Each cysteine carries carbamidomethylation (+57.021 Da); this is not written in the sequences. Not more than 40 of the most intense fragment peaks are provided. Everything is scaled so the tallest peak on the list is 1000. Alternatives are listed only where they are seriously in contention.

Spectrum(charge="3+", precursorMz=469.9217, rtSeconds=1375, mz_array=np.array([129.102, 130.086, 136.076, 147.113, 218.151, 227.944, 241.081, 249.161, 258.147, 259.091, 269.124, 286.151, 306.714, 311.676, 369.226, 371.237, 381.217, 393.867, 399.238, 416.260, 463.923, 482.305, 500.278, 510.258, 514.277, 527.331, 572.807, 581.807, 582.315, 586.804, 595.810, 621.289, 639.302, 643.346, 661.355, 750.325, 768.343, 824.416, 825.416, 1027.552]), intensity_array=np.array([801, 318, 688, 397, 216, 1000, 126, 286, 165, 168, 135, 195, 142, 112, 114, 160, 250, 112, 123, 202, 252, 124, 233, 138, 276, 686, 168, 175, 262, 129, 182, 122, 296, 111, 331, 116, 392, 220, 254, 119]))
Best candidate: ERIKIEEEYAK (prob. 0.99)
Chemical formula: C62H102N16O21 | Theoretical neutral mass: 1406.7405 Da | Error: +1.9 ppm | Bond coverage: 9 of 10 | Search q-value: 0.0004 | Order taken from the database: E1-R2
Marked peaks:
y1-18 129.102
imm. Y 136.076
b4 527.331
y1 147.113
y6 768.343
y1-17 130.086
y5 639.302
b8^2 514.277
precursor-18^3 463.923
y3 381.217
y2 218.151
b2 286.151
b9^2 595.810
internal EE 259.091
a3 371.237
y4 510.258
b2-17 269.124
b9-18^2 586.804
internal EE-18 241.081
b3 399.238
y5-18 621.289
b8 1027.552
y6-18 750.325

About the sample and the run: Species listed for the study: Mus musculus and Heterocephalus glaber. Sample conditions: extract: in-gel tryptic digest. Digest: trypsin. The spectra come from Orbitrap Exploris 480, and fragmentation was by HCD.